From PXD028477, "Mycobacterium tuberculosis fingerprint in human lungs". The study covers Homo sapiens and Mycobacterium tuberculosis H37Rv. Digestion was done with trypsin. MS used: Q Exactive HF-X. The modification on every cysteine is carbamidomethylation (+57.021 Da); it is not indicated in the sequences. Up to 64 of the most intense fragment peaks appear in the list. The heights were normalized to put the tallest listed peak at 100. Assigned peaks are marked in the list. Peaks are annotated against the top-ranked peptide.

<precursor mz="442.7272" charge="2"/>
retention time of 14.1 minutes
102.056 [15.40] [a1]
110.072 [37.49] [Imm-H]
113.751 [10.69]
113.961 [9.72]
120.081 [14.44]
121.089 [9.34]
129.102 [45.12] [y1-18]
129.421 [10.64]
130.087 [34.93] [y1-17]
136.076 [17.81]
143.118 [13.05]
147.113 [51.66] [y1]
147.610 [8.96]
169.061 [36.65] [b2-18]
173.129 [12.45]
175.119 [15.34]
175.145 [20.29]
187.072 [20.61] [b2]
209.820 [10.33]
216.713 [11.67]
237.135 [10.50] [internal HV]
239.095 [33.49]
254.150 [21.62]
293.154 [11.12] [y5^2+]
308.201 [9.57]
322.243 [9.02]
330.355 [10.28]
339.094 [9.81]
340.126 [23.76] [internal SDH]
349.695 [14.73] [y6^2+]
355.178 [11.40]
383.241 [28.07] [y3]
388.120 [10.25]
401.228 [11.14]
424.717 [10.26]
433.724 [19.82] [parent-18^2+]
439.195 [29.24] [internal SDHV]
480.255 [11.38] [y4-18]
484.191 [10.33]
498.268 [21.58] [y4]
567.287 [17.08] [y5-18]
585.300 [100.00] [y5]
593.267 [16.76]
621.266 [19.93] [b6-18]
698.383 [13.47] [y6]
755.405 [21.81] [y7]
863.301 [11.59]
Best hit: EGLSDHVK, 99%
PTMs: none | Elemental formula: C37H61N11O14 | Monoisotopic mass: 883.4399 Da | Bond coverage: 6 of 7 | Source protein: Probable aminotransferase Rv3329 (Rv3329, O53379) | Location: 349-356 | Protein's organism: Mycobacterium tuberculosis | Observed mass: 883.440 Da